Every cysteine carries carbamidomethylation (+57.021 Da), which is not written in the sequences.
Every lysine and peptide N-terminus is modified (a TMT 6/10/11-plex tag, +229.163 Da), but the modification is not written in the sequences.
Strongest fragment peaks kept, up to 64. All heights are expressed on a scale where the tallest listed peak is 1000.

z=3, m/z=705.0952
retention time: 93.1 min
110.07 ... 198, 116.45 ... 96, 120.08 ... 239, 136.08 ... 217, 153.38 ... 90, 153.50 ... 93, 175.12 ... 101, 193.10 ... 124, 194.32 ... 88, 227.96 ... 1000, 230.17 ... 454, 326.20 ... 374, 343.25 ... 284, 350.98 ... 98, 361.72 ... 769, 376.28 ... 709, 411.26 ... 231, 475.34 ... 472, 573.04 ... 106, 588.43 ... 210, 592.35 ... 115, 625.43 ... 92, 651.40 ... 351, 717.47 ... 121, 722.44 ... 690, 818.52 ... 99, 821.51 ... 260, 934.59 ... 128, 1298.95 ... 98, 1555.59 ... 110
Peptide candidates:
1. IPPNAVLVFDTELVK (prob. 99%)
Modified residues: only the fixed ones
Molecular formula: C94[13C]8H167N19[15N]2O26
Calculated monoisotopic mass: 2112.2600 Da
Precursor error: +1.8 ppm
Share of listed intensity explained: 52%
Protein match: peptidylprolyl isomerase (Dmel\CG14715, Q9VGK3)
Neutral mass: 2112.264 Da
Peak labels:
120.08 → imm F
230.17 → intact tag
343.25 → b1
376.28 → y1
475.34 → y2
588.43 → y3
592.35 → PPNAVL internal
651.40 → b4
717.47 → y4
722.44 → b5
818.52 → y5
821.51 → b6
934.59 → b7

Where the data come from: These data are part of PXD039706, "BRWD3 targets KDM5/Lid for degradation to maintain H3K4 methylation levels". Taxonomy: Drosophila melanogaster. Sample conditions: material: embryos; time: 18-24 h after egg laying; extract: anti-HA immunoprecipitation; mixed conditions: BRWD3-HA IP and Oregon-R control IP, 3 replicates each. Protein cleavage by trypsin. Fragmentation: HCD; instrument: Orbitrap Fusion.